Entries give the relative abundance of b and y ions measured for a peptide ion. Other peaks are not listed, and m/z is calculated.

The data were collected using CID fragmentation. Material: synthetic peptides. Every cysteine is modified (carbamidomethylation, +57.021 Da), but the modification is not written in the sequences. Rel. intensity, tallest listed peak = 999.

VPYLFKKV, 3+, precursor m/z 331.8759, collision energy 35
399.250	60	y6^2
438.771	10	b7^2
447.776	999	y7^2

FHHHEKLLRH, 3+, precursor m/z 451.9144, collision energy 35
285.135	500	b2
344.651	111	b5^2
398.245	111	y6^2
408.699	389	b6^2
422.194	111	b3
425.262	278	y3
466.775	222	y7^2
521.783	111	b8^2
535.304	999	y8^2
538.346	278	y4
559.252	166	b4
599.833	166	b9^2
603.834	222	y9^2

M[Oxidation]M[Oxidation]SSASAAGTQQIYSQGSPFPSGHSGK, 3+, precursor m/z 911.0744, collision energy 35
295.078	89	b2
382.110	44	b3
408.704	44	y8^2
457.230	133	y9^2
469.142	89	b4
485.247	89	y5
500.746	67	y10^2
529.257	67	y11^2
540.179	111	b5
572.279	89	y6
593.286	111	y12^2
627.211	67	b6
636.802	133	y13^2
669.331	599	y7
698.248	89	b7
718.334	178	y14^2
769.286	377	b8
774.876	133	y15^2
816.400	222	y8
826.307	266	b9
838.905	178	y16^2
902.934	333	y17^2
927.355	67	b10
953.458	178	y18^2
981.969	555	y19^2
1000.485	155	y10
1017.487	644	y20^2
1053.006	222	y21^2
1055.413	89	b11
1057.506	377	y11
1096.522	999	y22^2
1132.041	466	y23^2
1175.557	511	y24^2
1183.472	67	b12
1185.565	67	y12
1219.073	955	y25^2
1221.028	44	b24^2
1264.544	67	b25^2
1272.597	200	y13
1292.590	155	y26^2
1296.556	178	b13
1435.660	89	y14
1459.619	67	b14
1546.651	67	b15
1548.744	22	y15

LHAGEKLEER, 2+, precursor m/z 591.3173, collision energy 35
175.119	40	y1
251.150	400	b2
304.162	120	y2
322.187	150	b3
379.209	20	b4
433.204	40	y3
466.246	170	y8^2
504.261	50	b9^2
508.251	110	b5
534.775	579	y9^2
546.288	120	y4
636.346	60	b6
674.383	130	y5
749.430	30	b7
803.426	40	y6
860.447	380	y7
878.473	110	b8
931.484	999	y8
1007.516	150	b9

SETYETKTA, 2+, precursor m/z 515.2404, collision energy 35
191.103	245	y2
217.082	367	b2
318.130	82	b3
319.198	163	y3
407.203	61	y7^2
420.245	184	y4
470.717	999	b8^2
471.724	163	y8^2
481.193	61	b4
549.288	143	y5
610.235	82	b5
711.283	122	b6
712.351	265	y6
813.399	510	y7
839.378	408	b7
940.426	143	b8
942.441	41	y8

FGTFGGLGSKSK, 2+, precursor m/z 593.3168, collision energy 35
205.097	80	b2
234.145	130	y2
306.145	210	b3
362.240	40	y3
367.214	40	y8^2
440.748	220	y9^2
449.272	110	y4
453.213	20	b4
476.748	20	b10^2
491.272	619	y10^2
506.293	440	y5
510.235	30	b5
519.783	400	y11^2
567.256	30	b6
619.377	130	y6
676.399	350	y7
680.340	50	b7
733.420	999	y8
737.362	10	b8
824.394	20	b9
880.489	519	y9
952.489	160	b10
981.536	90	y10
1038.558	50	y11
1039.521	130	b11

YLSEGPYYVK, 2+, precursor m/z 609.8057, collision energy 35
246.181	20	y2
277.155	270	b2
364.187	50	b3
409.245	30	y3
471.732	30	y8^2
493.229	50	b4
528.274	20	y9^2
550.251	20	b5
669.361	70	y5
726.382	250	y6
855.425	100	y7
942.457	999	y8
973.430	20	b8
1055.541	30	y9
1072.499	30	b9

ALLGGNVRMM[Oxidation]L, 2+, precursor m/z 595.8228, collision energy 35
185.128	64	b2
279.137	102	y2
298.213	90	b3
333.177	13	y5^2
355.234	64	b4
390.199	26	y6^2
410.178	115	y3
412.255	38	b5
418.710	26	y7^2
447.220	77	y8^2
456.758	51	b9^2
503.762	973	y9^2
526.298	51	b6
530.276	999	b10^2
560.304	154	y10^2
566.279	307	y4
625.367	64	b7
665.347	102	y5
779.390	77	y6
781.468	90	b8
836.412	141	y7
893.433	423	y8
912.508	141	b9
1006.517	102	y9
1059.544	51	b10

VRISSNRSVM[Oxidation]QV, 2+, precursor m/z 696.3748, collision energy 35
579.281	222	y5
637.835	111	b11^2
646.841	999	y11^2
1136.573	111	y10